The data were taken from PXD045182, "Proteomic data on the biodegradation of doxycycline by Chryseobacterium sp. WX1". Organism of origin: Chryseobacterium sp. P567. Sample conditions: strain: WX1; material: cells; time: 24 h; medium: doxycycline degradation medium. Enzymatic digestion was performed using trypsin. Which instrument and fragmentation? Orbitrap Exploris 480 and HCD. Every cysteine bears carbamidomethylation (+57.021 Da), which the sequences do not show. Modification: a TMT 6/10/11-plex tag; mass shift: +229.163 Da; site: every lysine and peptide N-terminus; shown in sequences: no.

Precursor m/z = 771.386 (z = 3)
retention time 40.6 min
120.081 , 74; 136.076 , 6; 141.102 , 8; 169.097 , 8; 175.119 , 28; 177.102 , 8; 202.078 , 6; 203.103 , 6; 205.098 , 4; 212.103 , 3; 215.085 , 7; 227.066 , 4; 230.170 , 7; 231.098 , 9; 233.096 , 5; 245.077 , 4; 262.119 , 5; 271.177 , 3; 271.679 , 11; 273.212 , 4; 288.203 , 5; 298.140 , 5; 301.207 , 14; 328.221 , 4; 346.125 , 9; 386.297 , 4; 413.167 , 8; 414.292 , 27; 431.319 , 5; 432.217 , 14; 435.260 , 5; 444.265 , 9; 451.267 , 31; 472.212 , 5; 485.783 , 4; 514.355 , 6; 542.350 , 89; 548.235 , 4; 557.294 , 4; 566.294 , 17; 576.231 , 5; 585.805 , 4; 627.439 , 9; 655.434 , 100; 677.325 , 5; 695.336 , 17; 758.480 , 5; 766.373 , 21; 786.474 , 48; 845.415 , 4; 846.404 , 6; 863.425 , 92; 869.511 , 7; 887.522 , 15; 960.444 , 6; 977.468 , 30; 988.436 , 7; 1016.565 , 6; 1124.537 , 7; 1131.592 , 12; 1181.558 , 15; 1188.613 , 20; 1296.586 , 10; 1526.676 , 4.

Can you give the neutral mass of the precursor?
Taking the proton mass 1.00728 off the m/z and then multiplying by 3 gives 2311.136 Da.

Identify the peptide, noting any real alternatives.
AIQLMTEDGFNPAEDYIR
Conf.: 99%

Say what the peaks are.
655.434: b(4)
863.425: y(7)
542.350: b(3)
120.081: Imm-F
786.474: b(5)
451.267: y(3)
977.468: y(8)
175.119: y(1)
414.292: b(2)
766.373: y(6)
1188.613: b(9)
695.336: y(5)
566.294: y(4)
887.522: b(6)
1181.558: y(10)
301.207: b(1)
432.217: y(7)(2+)
1131.592: b(8)
1296.586: y(11)
231.098: internal-TE
627.439: a(4)
346.125: internal-TED
169.097: internal-PA
177.102: internal-GF-CO
413.167: internal-PAED
141.102: internal-PA-CO
230.170: cleaved tag
869.511: b(6)-H2O
215.085: internal-MT-H2O
1124.537: y(9)
203.103: internal-TE-CO
1016.565: b(7)
136.076: Imm-Y
960.444: y(8)-NH3
846.404: y(7)-NH3
514.355: a(3)
298.140: internal-PAE
288.203: y(2)
758.480: a(5)
262.119: internal-FN
576.231: internal-PAEDY
233.096: internal-MT
677.325: y(5)-H2O
227.066: internal-ED-H2O
386.297: a(2)
273.212: a(1)
205.098: internal-GF
845.415: y(7)-H2O
1526.676: y(13)
245.077: internal-ED
212.103: internal-NP
271.177: y(2)-NH3